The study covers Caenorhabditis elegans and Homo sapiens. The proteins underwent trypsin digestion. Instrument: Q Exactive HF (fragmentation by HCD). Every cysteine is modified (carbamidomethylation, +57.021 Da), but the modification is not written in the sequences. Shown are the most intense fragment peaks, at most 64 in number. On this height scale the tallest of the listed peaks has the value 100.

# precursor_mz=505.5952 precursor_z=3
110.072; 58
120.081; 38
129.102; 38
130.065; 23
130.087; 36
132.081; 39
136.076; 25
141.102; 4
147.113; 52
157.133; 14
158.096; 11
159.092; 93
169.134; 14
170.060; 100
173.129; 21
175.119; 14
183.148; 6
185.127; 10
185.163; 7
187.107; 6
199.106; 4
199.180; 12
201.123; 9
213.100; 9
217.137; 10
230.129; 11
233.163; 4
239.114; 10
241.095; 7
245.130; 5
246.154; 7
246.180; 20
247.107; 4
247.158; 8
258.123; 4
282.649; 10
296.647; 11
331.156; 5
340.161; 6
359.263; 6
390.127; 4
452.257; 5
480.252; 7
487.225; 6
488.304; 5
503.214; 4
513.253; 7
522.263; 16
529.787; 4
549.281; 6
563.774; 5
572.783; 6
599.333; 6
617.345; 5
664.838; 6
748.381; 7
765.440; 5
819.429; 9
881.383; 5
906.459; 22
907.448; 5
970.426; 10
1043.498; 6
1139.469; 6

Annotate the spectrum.
147.113  y1
246.180  y2
359.263  y3
488.304  y4
617.345  y5
748.381  y6
819.429  y7
906.459  y8
1043.498  y9
522.263  y9(2+)
572.783  y10(2+)
664.838  y12(2+)
258.123  b2
129.102  y1-18
130.087  y1-17
599.333  y5-18
513.253  y9-18(2+)
563.774  y10-18(2+)
230.129  a2
390.127  internal-MEE
503.214  internal-MEEL
110.072  imm. H
159.092  imm. W

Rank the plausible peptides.
WALTHSAMEELVK
Confidence: near certain

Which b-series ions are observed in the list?
b2.

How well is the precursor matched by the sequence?
Compared with the calculated m/z (505.5939), the error amounts to +2.6 ppm.

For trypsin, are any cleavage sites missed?
Count: 0.

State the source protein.
GPI transamidase component PIG-S (pigs-1, Q22496, Caenorhabditis elegans), residues 326 to 338.